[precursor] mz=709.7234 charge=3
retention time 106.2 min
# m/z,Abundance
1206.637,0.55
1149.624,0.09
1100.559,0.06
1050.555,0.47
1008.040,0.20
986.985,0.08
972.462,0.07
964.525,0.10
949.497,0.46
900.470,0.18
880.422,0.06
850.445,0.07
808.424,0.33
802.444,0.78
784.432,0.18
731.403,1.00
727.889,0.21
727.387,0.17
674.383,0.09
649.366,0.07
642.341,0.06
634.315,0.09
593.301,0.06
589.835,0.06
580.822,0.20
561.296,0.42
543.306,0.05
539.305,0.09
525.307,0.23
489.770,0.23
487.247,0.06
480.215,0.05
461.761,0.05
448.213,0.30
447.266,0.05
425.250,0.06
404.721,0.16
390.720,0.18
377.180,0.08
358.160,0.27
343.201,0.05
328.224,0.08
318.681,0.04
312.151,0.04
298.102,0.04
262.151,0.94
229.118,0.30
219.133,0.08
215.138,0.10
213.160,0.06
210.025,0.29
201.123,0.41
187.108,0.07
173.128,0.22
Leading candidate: ISKVDQHIGVTFAGLIADSR
Match confidence: 99%
Could also be: none close
Molecular formula: C94H155N27O29 | Precursor mass error: -0.0 ppm | Matched intensity: 73% | Backbone bonds with an ion: 15 of 19 | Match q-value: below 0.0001 | Measured neutral mass: 2126.148 Da | Order not shown by the fragments: I1-S2, K3-V4, Q6-H7, S19-R20
Fragment matches: {"y2": 262.15, "y3": 377.18, "y4": 448.21, "y5": 561.30, "y6": 674.38, "y7": 731.40, "y8": 802.44, "y9": 949.50, "y10": 1050.56, "y11": 1149.62, "y12": 1206.64, "y16^2+": 850.45, "b2": 201.12, "b5": 543.31, "b7": 808.42, "b7^2+": 404.72, "b9^2+": 489.77, "b10^2+": 539.31, "b11^2+": 589.84, "b14^2+": 727.39, "y8-H2O": 784.43, "b5-H2O": 525.31, "b11-H2O^2+": 580.82, "a2": 173.13, "internal-VDQH": 480.22, "b14^2+ isotope": 727.89}

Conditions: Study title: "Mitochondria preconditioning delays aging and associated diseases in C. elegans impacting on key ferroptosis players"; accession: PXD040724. Species: Caenorhabditis elegans. Digestion enzyme: trypsin. The instrument used was Q Exactive.